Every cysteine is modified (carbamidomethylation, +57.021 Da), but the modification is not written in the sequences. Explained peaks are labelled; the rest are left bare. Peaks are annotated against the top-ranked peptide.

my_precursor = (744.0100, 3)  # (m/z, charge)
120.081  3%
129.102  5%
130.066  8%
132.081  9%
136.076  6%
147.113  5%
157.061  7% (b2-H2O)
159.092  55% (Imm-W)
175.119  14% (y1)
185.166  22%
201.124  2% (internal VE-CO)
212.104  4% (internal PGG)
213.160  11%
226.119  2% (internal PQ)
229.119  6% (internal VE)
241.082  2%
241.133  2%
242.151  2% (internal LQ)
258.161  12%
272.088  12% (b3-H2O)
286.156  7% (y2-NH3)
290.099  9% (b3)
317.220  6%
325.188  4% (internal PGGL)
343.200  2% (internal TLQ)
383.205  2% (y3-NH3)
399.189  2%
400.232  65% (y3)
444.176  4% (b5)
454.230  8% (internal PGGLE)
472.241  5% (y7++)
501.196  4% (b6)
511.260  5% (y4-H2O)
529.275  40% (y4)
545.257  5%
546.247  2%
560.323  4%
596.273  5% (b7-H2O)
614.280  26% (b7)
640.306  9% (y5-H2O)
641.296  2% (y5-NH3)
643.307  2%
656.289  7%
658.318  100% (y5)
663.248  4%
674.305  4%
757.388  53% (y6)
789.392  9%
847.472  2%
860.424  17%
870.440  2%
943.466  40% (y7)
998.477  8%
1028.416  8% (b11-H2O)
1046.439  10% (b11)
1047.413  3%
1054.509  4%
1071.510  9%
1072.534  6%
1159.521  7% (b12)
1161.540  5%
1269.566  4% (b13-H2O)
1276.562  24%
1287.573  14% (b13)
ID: SSDPGGLESDTLQWVEEPQR
ID confidence: high
Formula: C94H144N26O37
Calculated monoisotopic mass: 2229.0186 Da
Matched intensity: 72%
Observed mass: 2229.008 Da
Residues whose order the peaks leave open: S1-D3, P4-G5, E8-T11, P18-Q19

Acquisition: Derived from Homo sapiens. Frag. method: HCD.